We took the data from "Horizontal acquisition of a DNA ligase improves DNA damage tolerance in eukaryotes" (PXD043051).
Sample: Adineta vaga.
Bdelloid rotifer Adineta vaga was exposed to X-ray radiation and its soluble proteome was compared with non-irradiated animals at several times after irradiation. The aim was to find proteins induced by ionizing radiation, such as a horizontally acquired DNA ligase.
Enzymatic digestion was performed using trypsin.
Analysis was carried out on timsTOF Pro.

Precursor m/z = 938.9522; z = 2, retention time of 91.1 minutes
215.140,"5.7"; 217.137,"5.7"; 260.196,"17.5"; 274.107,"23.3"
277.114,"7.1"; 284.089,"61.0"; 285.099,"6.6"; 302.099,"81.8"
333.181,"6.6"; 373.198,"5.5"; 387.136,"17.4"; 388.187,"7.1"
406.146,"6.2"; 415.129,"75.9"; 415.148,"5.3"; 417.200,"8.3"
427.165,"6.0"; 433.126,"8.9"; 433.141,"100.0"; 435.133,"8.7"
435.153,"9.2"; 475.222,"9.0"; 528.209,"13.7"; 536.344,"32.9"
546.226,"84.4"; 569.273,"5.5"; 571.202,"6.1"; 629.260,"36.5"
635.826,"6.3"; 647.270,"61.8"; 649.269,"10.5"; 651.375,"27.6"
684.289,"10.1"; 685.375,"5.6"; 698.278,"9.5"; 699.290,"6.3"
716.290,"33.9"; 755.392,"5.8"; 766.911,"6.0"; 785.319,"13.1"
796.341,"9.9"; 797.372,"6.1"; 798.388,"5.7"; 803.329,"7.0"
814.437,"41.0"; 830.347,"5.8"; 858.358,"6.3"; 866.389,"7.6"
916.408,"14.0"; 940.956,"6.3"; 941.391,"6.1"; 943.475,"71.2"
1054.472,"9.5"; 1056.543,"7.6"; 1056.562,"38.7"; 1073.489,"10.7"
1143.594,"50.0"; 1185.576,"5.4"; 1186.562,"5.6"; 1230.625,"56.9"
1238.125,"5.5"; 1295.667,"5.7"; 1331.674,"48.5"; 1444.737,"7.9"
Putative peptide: [+42.0106]-GDSMITSSIEYDYLIK
Conf.: 99%
Calculated monoisotopic mass: 1875.8812 Da | Mass error: +4.6 ppm | Explained intensity: 77% | Cleavages seen: 11 of 15 | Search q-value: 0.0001 | Measured neutral mass: 1875.890 Da
Ion assignments:
- 260.196: y2
- 536.344: y4
- 651.375: y5
- 814.437: y6
- 943.475: y7
- 1056.562: y8
- 1143.594: y9
- 1230.625: y10
- 1331.674: y11
- 302.099: b3
- 433.141: b4
- 546.226: b5
- 647.270: b6
- 284.089: b3-H2O
- 415.129: b4-H2O
- 528.209: b5-H2O
- 629.260: b6-H2O
- 716.290: b7-H2O
- 803.329: b8-H2O
- 916.408: b9-H2O
- 274.107: a3
- 215.140: IT internal
- 417.200: SSIE internal
- 571.202: EYDY internal